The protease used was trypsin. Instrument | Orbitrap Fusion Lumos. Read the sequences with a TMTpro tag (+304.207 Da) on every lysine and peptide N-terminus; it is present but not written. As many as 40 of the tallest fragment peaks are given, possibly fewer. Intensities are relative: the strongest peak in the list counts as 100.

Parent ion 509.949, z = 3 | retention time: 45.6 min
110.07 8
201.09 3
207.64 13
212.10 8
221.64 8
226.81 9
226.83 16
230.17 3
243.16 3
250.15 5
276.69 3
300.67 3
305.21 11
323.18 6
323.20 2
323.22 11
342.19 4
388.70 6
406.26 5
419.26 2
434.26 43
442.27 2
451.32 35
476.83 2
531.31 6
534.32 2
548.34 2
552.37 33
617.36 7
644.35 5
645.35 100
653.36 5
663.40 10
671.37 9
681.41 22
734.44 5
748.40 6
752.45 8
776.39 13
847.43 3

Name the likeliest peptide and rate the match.
EPNMAETK [0.99]

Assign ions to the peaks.
645.35 b(3) | 434.26 b(1) | 451.32 y(1) | 552.37 y(2) | 681.41 y(3) | 776.39 b(4) | 305.21 whole tag | 663.40 y(3)-H2O | 752.45 y(4) | 212.10 int(PN) | 617.36 a(3) | 531.31 b(2) | 748.40 a(4) | 406.26 a(1) | 734.44 y(4)-H2O | 201.09 int(AE) | 276.69 y(2)²⁺ | 847.43 b(5)

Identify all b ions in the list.
b1, b2, b3, b4 and b5.

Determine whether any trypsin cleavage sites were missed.
Missed cleavages: none.

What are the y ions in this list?
y1, y2, y3 and y4.

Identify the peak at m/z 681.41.
The ion y(3) accounts for m/z 681.41: the last 3 residues (ETK), charge 1+.